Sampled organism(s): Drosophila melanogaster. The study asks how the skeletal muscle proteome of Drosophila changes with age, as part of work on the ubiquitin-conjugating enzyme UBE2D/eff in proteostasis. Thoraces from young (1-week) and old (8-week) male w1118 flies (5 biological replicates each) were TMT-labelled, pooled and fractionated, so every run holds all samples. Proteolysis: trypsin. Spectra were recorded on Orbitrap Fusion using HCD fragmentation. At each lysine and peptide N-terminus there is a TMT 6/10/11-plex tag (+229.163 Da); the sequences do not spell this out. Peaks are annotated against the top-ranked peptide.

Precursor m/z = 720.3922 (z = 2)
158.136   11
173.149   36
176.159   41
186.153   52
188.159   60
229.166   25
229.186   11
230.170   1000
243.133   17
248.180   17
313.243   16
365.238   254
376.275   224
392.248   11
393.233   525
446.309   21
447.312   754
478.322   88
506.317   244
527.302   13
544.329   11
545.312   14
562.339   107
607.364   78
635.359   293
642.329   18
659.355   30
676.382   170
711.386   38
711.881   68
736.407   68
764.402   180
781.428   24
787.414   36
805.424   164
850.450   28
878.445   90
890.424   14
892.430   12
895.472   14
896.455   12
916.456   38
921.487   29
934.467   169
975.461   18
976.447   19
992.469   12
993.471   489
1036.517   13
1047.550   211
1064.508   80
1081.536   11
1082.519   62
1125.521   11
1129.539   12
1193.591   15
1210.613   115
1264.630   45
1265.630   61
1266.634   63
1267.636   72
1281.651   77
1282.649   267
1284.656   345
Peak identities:
y1	376.275
y2	447.312
y3	562.339
y4	676.382
y5	805.424
y6	934.467
y7	1047.550
b1	393.233
b2	506.317
b3	635.359
b4	764.402
b5	878.445
b6	993.471
b7	1064.508
y3-H2O	544.329
y3-NH3	545.312
y4-NH3	659.355
y5-H2O	787.414
y6-H2O	916.456
b6-H2O	975.461
b6-NH3	976.447
a1	365.238
a2	478.322
a3	607.364
a4	736.407
a5	850.450
a7	1036.517
parent-H2O++	711.386
parent-NH3++	711.881
int. LE	243.133
cleaved tag	230.170
Hits:
#1 YLEENDAK	99%
Modified residues: only the fixed ones; Formula: C58[13C]8H104N12[15N]2O21; Monoisotopic mass: 1438.7710 Da; Intensity explained: 77%; Bonds covered: 7 of 7; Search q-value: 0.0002; Neutral mass: 1438.770 Da